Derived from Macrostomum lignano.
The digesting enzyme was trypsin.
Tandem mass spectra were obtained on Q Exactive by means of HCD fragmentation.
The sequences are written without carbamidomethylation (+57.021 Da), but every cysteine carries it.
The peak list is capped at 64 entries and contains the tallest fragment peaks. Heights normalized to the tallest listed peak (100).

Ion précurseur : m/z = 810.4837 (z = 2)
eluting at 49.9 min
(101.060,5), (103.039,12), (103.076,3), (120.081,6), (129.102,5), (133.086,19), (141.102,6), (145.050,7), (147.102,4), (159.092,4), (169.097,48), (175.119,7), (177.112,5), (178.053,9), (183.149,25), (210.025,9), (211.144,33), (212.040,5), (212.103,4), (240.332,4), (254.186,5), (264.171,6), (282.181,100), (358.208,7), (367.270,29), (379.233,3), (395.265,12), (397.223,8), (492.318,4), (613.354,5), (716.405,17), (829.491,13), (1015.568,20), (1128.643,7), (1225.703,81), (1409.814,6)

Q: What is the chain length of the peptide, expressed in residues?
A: A total of 15 residues.

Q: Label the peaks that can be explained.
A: y1 175.12, y7 716.41, y8 829.49, y9 1015.57, y10 1128.64, y11 1225.70, y11 2+ 613.35, y13 1409.81, b2 211.14, b3 282.18, b4 395.27, b5 492.32, b3-H2O 264.17, a2 183.15, a3 254.19, a4 367.27, int(PA-CO) 141.10, int(PA) 169.10, int(PALP) 379.23, int(PIW) 397.22, W immonium 159.09

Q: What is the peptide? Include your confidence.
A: IPALPIWLANSVVAR
Estimated confidence: 0.99

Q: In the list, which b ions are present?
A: b2, b3, b4 and b5.

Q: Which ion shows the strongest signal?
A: You are looking at b3 at m/z 282.181, which corresponds to the first 3 residues (IPA), charge 1+.

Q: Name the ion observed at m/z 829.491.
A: At m/z 829.491 the ion is y8, which denotes the last 8 residues (LANSVVAR), charge 1+.

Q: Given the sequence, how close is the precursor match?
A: The error is -1.9 ppm, given a calculated m/z of 810.4852.